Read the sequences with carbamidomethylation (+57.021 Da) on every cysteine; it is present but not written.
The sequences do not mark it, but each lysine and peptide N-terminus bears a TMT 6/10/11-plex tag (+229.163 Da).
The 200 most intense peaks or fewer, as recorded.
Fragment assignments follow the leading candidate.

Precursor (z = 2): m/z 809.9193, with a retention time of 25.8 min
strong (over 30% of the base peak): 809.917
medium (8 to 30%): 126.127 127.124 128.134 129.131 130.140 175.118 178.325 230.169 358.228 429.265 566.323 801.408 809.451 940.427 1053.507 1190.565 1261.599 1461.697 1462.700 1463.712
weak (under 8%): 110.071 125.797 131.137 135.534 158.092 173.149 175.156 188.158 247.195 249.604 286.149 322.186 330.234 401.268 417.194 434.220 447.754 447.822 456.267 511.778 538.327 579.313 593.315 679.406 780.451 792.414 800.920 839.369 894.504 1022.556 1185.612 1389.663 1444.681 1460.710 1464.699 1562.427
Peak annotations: 175.118 y1, 434.220 y3, 839.369 y6, 940.427 y7, 1053.507 y8, 1190.565 y9, 1261.599 y10, 358.228 b1, 429.265 b2, 566.323 b3, 679.406 b4, 780.451 b5, 894.504 b6, 447.754 b6++, 1022.556 b7, 511.778 b7++, 1185.612 b8, 593.315 b8++, 158.092 y1-NH3, 286.149 y2-NH3, 417.194 y3-NH3, 330.234 a1, 401.268 a2, 538.327 a3, 800.920 p-H2O++, 801.408 p-NH3++, 809.917 p++, 322.186 AHL internal, 110.071 imm H, 230.169 intact tag, 126.127 reporter ion, 127.124 reporter ion, 128.134 reporter ion, 129.131 reporter ion, 130.140 reporter ion, 131.137 reporter ion
Proposed sequence: QAHLTNQYMQR
ID confidence: high, 99%
PTMs: only the fixed ones
Matched intensity: 75%
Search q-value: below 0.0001
Measured neutral mass: 1617.824 Da
Stretches of unproven order: M9-Q10

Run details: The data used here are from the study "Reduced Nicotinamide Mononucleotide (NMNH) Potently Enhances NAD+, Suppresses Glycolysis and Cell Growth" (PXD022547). The sample analysed here came from Homo sapiens. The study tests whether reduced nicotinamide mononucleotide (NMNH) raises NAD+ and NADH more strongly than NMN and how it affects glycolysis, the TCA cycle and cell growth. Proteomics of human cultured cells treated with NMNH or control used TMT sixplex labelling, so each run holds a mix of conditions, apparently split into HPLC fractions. Conditions of this sample: material: cultured cells. Peptides were generated by digestion with trypsin. Instrument and fragmentation method: Orbitrap Fusion Lumos, HCD.